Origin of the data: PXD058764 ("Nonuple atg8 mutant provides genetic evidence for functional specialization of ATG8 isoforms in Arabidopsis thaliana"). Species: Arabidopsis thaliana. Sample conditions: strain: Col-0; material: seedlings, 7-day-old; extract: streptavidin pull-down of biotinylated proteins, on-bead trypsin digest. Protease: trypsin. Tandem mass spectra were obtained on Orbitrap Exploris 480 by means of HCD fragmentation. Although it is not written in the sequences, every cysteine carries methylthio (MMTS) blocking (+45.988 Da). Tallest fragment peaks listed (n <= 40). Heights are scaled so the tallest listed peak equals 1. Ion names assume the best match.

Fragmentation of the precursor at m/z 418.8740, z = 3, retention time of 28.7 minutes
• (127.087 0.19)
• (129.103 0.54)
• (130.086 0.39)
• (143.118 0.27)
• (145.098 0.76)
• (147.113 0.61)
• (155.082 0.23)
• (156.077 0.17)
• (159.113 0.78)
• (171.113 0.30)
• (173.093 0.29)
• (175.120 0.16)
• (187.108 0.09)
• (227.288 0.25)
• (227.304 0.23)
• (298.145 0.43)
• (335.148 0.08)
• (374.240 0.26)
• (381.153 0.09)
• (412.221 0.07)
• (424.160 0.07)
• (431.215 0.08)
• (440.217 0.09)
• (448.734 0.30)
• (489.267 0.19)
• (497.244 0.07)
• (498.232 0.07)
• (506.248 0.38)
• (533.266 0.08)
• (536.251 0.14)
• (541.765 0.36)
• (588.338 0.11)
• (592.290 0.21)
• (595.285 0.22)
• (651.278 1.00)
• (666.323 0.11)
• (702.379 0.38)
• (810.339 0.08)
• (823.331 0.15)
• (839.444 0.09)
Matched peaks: 147.113 [y1]; 159.113 [y3^2]; 374.240 [y4]; 489.267 [y5]; 588.338 [y6]; 702.379 [y7]; 839.444 [y8]; 448.734 [y9^2]; 506.248 [y10^2]; 541.765 [y11^2]; 592.290 [y12^2]; 173.093 [b2]; 129.103 [y1-H2O]; 130.086 [y1-NH3]; 440.217 [y9-NH3^2]; 497.244 [y10-H2O^2]; 155.082 [b2-H2O]; 145.098 [a2]; 143.118 [internal GL-CO]; 171.113 [internal GL]; 381.153 [internal ADGH]; 424.160 [internal DGHN]
Suggested sequence: ATADGHNVDGGLK
Confidence: 99%
Formula: C51H83N17O20
Monoisotopic mass: 1253.6000 Da
Intensity explained: 65%
Bond coverage: 11 of 12
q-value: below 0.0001
Observed mass: 1253.600 Da
Order not fixed by the main ion series: G11-L12